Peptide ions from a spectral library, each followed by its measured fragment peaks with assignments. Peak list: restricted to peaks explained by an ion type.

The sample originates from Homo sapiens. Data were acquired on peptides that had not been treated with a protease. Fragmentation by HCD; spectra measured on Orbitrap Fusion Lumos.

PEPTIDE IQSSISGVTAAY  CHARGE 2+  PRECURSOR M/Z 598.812
136.076 61 imm(Y)
182.081 100 y1+
225.123 7 b2-NH3+
226.118 7 internal SGV-H2O
242.150 29 b2+
244.129 23 internal SGV
253.118 55 y2+
329.181 10 b3+
345.177 6 internal SISG
398.202 20 b4-H2O+
416.214 11 b4+
511.289 8 b5-H2O+
529.298 9 b5+
655.343 12 b7-H2O+
673.350 16 b7+
754.408 12 b8-H2O+
772.421 10 b8+
855.459 33 b9-H2O+
Match probability: 99%

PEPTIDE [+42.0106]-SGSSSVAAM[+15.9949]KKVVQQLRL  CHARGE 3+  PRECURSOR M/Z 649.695
130.050 16 b1+
132.102 11 y1+
169.061 31 b2-H2O+
228.135 12 internal VQ
246.109 20 a3+
256.092 16 b3-H2O+
274.103 32 b3+
343.125 42 b4-H2O+
430.158 17 b5-H2O+
529.226 15 b6-H2O+
556.371 6 y9++
587.673 12 y16+++
588.007 17 y16+++ isotope
606.680 24 y17+++
607.015 33 y17+++ isotope
628.362 12 precursor-CH4SO+++
628.698 17 precursor-CH4SO+++ isotope
629.886 14 y10++
633.406 8 y11-CH4SO++
633.907 9 y11-CH4SO++ isotope
643.693 8 precursor-H2O+++
644.024 33 precursor-NH3+++
657.404 26 y5+
665.404 31 y11++
665.905 36 y11++ isotope
668.926 40 y12-CH4SO++
700.924 100 y12++
718.458 19 y13-CH4SO++
750.457 56 y13++
756.474 41 y6+
761.975 36 y14-CH4SO++
793.973 71 y14++
794.475 81 y14++ isotope
805.487 29 y15-CH4SO++
805.991 43 y15-CH4SO++ isotope
828.975 8 y15-NH3++
837.490 84 y15++
849.005 9 y16-CH4SO++
855.547 25 y7+
877.519 15 y17-CH4SO++
881.009 13 y16++
881.506 24 y16++ isotope
909.518 24 y17++
910.015 30 y17++ isotope
983.638 16 y8+
1111.739 10 y9+
Match probability: 99%